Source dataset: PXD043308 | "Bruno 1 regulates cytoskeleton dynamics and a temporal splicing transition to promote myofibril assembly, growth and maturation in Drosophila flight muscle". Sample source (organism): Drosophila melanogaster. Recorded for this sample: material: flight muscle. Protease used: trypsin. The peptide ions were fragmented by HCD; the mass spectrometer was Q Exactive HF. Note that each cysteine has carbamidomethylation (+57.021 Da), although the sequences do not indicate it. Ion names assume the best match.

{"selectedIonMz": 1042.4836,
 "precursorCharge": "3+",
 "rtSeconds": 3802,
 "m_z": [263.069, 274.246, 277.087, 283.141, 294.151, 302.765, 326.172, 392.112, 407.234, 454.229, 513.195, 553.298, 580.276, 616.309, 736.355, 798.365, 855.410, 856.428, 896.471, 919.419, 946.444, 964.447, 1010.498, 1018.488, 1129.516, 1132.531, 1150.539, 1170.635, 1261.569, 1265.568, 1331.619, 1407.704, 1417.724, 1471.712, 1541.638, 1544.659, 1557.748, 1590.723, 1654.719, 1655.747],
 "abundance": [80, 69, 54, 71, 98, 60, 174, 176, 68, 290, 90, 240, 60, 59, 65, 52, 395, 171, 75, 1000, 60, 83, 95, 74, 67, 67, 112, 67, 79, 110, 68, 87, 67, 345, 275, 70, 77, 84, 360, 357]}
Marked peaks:
294.151 y2+ +M[Oxidation]K
407.234 y3+ +I
919.419 y8+
1018.488 y9+ +V
1261.569 y11+ +DQ
1471.712 y13+ +PL
736.355 y13++
580.276 b5+
964.447 b9+
1150.539 b11+ +SV
1265.568 b12+ +D
1541.638 b14+ +M[Oxidation]E
1654.719 b15+ +L
1129.516 y10-NH3+
946.444 b9-H2O+
1132.531 b11-H2O+
1590.723 b15-CH4SO+
263.069 internal DM[Oxidation]
277.087 internal M[Oxidation]E
326.172 internal PLD
392.112 internal DM[Oxidation]E
454.229 internal PLDQ
513.195 internal PNDAD
553.298 internal PLDQV
Interpretation: DVLDHGPETSVDM[Oxidation]ELPLDQVPNDADIM[Oxidation]K [90%]
Mods: oxidation on M13 and oxidation on M27
Calculated monoisotopic mass: 3124.4217 Da
Matched intensity: 69%
Bonds covered: 11 of 27
Organism: Drosophila melanogaster